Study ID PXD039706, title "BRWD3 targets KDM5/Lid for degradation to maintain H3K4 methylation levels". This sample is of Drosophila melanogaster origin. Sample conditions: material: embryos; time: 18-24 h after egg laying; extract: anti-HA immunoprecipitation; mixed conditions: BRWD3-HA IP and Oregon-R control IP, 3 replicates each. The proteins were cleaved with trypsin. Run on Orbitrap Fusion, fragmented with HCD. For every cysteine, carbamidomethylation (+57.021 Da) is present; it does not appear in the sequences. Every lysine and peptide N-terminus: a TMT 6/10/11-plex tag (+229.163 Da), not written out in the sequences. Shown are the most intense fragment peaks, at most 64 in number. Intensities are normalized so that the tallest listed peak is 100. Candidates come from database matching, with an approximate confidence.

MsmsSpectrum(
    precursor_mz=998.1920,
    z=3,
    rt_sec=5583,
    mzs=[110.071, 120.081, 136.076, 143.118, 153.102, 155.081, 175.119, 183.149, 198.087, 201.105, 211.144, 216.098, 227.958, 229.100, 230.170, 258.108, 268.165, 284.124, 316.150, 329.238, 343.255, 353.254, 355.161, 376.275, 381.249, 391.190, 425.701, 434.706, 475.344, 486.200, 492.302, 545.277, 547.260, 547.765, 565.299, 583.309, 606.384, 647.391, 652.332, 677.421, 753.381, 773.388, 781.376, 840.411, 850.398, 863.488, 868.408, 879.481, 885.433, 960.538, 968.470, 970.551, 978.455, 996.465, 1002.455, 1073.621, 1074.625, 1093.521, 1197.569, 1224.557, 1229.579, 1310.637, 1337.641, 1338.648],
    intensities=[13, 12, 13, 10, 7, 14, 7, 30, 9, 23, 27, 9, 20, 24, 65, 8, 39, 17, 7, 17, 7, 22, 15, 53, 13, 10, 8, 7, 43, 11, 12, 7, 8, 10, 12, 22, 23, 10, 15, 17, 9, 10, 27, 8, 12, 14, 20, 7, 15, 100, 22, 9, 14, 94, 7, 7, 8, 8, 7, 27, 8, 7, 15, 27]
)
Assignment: VYCESQPMLPLGLSDIPGEAMVK
Conf.: almost certain
Modified residues: only the fixed ones; Theoretical neutral mass: 2991.5525 Da; Matched intensity: 77%; Precursor neutral mass: 2991.554 Da; Residues whose order the peaks leave open: P10-D15, G18-E19
Fragment annotation:
| m/z | ion |
|---|---|
| 376.275 | y1 +K |
| 475.344 | y2 +V |
| 606.384 | y3 +M |
| 677.421 | y4 +A |
| 863.488 | y6 +GE |
| 960.538 | y7 +P |
| 1073.621 | y8 +I |
| 329.238 | b1 +V |
| 492.302 | b2 +Y |
| 652.332 | b3 +C |
| 781.376 | b4 +E |
| 868.408 | b5 +S |
| 996.465 | b6 +Q |
| 1093.521 | b7 +P |
| 1224.557 | b8 +M |
| 1337.641 | b9 +L |
| 850.398 | b5-H2O |
| 978.455 | b6-H2O |
| 753.381 | a4 |
| 840.411 | a5 |
| 968.470 | a6 |
| 155.081 | int PG |
| 183.149 | int LP-CO |
| 198.087 | int SQ-H2O |
| 201.105 | int PM-CO |
| 211.144 | int LP |
| 216.098 | int SQ |
| 229.100 | int PM |
| 258.108 | int GEA |
| 268.165 | int PLG |
| 284.124 | int PGE |
| 316.150 | int LSD |
| 355.161 | int PGEA |
| 381.249 | int LPLG |
| 486.200 | int PGEAM |
| 583.309 | int PLGLSD |
| 136.076 | imm(Y) |
| 230.170 | intact tag |
| 1074.625 | y8 isotope |